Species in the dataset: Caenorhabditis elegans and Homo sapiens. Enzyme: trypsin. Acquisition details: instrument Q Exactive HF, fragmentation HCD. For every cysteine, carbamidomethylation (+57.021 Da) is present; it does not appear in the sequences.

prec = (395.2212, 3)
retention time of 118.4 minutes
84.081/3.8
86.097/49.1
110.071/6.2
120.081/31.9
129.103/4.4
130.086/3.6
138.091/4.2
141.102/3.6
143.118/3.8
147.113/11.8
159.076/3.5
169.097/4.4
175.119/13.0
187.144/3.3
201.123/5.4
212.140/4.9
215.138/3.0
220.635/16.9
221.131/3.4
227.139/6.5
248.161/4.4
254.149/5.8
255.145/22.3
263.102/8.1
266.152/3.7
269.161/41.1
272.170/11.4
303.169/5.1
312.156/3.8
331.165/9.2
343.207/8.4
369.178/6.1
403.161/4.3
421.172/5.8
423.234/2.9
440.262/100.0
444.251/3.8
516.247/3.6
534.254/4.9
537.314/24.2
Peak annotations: y1 +R 175.119, y2 +P 272.170, y3 +A 343.207, y4 +P 440.262, y4^2+ 220.635, y5 +P 537.314, y5^2+ 269.161, b2 +FD 263.102, b5 +LTG 534.254, y2-17 255.145, y4-17 423.234, b5-18 516.247, internal PA-28 141.102, internal TG 159.076, internal PA 169.097, internal LT-28 187.144, internal LT 215.138, internal PPA 266.152, Imm-L/I 86.097, Imm-F 120.081
Sequence: FDLTGLPPAPR [0.60]; FDLTGIPPAPR [0.35]
Leucine and isoleucine cannot be told apart here.